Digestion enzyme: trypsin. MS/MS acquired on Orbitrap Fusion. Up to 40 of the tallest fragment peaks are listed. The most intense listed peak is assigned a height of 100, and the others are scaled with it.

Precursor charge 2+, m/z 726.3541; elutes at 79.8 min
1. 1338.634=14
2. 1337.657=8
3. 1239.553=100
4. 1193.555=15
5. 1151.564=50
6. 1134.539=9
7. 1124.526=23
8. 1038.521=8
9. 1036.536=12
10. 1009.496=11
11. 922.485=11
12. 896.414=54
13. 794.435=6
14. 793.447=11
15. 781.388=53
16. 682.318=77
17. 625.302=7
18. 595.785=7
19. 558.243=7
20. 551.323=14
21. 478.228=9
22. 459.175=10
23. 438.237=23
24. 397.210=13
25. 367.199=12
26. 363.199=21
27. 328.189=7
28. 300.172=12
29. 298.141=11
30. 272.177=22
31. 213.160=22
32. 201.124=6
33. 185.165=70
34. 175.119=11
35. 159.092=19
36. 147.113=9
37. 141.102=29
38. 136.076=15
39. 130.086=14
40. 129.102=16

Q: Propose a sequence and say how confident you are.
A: LVDS(fo)LDVGFDTSR
Reliability: 90%
Alternatives: none found

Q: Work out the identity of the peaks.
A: y_11 at 1239.55 | y_6 at 682.32 | a_2 at 185.17 | y_8 at 896.41 | y_7 at 781.39 | y_10 at 1124.53 | b_2 at 213.16 | y_3 at 363.20 | y_12 at 1338.63 | y_9 at 1009.50 | y_1 at 175.12 | DS(fo)LD internal at 459.18 | y_4 at 478.23 | b_3 at 328.19 | y_5 at 625.30

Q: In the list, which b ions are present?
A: b2 and b3.

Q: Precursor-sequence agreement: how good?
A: The calculated m/z equals 726.3543; accordingly, the error equals -0.2 ppm.